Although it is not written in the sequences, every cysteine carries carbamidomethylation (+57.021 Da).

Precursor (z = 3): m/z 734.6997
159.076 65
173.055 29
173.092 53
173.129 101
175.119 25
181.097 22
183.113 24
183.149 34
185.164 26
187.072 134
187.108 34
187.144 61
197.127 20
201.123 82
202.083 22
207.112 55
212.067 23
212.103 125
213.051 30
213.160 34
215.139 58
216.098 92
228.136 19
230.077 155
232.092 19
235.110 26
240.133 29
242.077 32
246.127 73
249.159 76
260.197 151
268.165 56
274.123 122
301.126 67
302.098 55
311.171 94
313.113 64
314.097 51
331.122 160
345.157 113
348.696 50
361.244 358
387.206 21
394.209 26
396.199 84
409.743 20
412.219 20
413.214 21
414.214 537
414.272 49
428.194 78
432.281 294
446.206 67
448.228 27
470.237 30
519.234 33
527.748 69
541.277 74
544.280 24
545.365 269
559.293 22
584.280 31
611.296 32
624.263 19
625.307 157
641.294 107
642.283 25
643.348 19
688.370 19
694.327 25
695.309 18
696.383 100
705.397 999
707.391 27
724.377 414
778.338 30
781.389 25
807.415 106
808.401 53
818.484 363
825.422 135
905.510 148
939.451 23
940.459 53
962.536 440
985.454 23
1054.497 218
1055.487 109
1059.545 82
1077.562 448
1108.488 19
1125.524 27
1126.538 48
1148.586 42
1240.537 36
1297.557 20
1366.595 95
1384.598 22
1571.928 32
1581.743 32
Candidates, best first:
1. IYHPNVTNDADGSICLATLK (prob. 99%)
Share of listed intensity explained: 84% | Cleavages seen: 15 of 19 | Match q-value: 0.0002 | Observed mass: 2201.077 Da
Marked peaks:
- 159.076: internal-DA-CO
- 173.055: internal-DG
- 173.092: internal-AT
- 173.129: internal-VT-CO
- 183.113: internal-VT-H2O
- 187.072: internal-DA
- 187.144: internal-TL-CO
- 197.127: internal-TL-H2O
- 201.123: internal-VT
- 202.083: internal-ND-CO
- 212.103: internal-PN
- 215.139: internal-TL
- 216.098: internal-TN
- 230.077: internal-ND
- 246.127: internal-IC-CO
- 249.159: a2
- 260.197: y2
- 274.123: internal-IC
- 302.098: internal-DAD
- 311.171: internal-PNV
- 313.113: internal-TND-H2O
- 331.122: internal-TND
- 345.157: internal-CLA
- 361.244: y3
- 387.206: internal-ICL
- 396.199: b3-H2O
- 409.743: y7^2
- 412.219: internal-PNVT
- 413.214: b7^2
- 414.214: b3
- 414.272: y4-H2O
- 432.281: y4
- 446.206: internal-CLAT
- 448.228: internal-HPNV
- 470.237: b8^2
- 519.234: b9-NH3^2
- 527.748: b9^2
- 545.365: y5
- 625.307: b5
- 688.370: y6-NH3
- 696.383: a6
- 705.397: y6
- 724.377: b6
- 807.415: b7-H2O
- 808.401: b7-NH3
- 818.484: y7
- 825.422: b7
- 905.510: y8
- 939.451: b8
- 962.536: y9
- 1054.497: b9
- 1059.545: y10-H2O
- 1077.562: y10
- 1108.488: b10-NH3
- 1125.524: b10
- 1148.586: y11
- 1240.537: b11
- 1297.557: b12
- 1366.595: b13-H2O
- 1384.598: b13

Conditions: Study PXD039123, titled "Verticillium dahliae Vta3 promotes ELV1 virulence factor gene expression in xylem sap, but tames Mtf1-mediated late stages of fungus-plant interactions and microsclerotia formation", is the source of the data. Sample source (organism): Verticillium dahliae JR2. The study examines how the transcription factor Vta3 of the tomato wilt fungus Verticillium dahliae controls virulence genes and the regulator Mtf1. For proteomics, GFP-Trap pull-downs from the wild type, a free-GFP strain and a Vta3-GFP strain tested whether Mtf1 co-purifies with Vta3. Proteins were proteolysed with trypsin. The mass spectrometer was Q Exactive HF. The software merged each recognised isotope cluster into one peak at charge 1.